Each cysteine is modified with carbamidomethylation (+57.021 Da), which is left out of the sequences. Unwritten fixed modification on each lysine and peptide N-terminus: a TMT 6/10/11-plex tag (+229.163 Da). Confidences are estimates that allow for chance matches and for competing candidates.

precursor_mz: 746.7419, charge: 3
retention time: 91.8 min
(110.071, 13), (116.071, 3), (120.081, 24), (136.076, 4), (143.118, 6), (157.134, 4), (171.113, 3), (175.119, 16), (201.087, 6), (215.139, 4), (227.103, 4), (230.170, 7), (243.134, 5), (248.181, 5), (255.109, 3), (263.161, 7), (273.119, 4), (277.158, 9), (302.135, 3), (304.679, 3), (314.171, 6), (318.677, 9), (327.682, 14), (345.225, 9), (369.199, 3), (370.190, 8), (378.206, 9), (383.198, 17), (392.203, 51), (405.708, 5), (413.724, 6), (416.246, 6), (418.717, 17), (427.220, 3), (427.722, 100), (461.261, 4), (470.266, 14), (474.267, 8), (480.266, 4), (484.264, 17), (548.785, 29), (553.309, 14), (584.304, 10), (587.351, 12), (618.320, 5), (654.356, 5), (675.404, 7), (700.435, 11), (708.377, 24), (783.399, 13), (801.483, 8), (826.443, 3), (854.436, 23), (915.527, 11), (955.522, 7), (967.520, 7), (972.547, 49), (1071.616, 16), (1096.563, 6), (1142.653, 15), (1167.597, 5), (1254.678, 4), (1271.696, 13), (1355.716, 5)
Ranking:
1) WHTEAIEAVGNTLLEAVR, very high, 99%
Modifications: only the fixed ones | Chemical formula: C97[13C]4H161N26[15N]O30 | Share of listed intensity explained: 79% | Cleavages seen: 16 of 17 | Termini: one end was not made by the enzyme
Assigned peaks:
- 110.07: immonium H
- 143.12: internal-AV-CO
- 171.11: internal-AV
- 175.12: y1
- 201.09: internal-EA
- 215.14: internal-TL
- 230.17: whole tag
- 243.13: internal-IE
- 255.11: internal-GNT-H2O
- 273.12: internal-GNT
- 277.16: b2 2+
- 302.14: internal-TEA
- 314.17: internal-EAI
- 318.68: b3-H2O 2+
- 327.68: b3 2+
- 345.23: y3
- 383.20: b4-H2O 2+
- 392.20: b4 2+
- 416.25: b1
- 418.72: b5-H2O 2+
- 427.72: b5 2+
- 474.27: y4
- 484.26: b6 2+
- 548.79: b7 2+
- 553.31: b2
- 584.30: b8 2+
- 587.35: y5
- 654.36: b3
- 700.44: y6
- 783.40: b4
- 801.48: y7
- 826.44: b13 2+
- 854.44: b5
- 915.53: y8
- 955.52: y9-NH3
- 967.52: b6
- 972.55: y9
- 1071.62: y10
- 1096.56: b7
- 1142.65: y11
- 1167.60: b8
- 1254.68: y12-NH3
- 1271.70: y12

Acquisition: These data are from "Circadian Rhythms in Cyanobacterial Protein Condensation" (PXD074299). Source organism: Synechococcus elongatus PCC 7942 = FACHB-805. The sample: strain: PCC 7942; time: dawn; extract: insoluble pellet fraction. Protein digestion was performed with trypsin. Fragmentation was carried out by HCD, with Orbitrap Fusion Lumos as the instrument.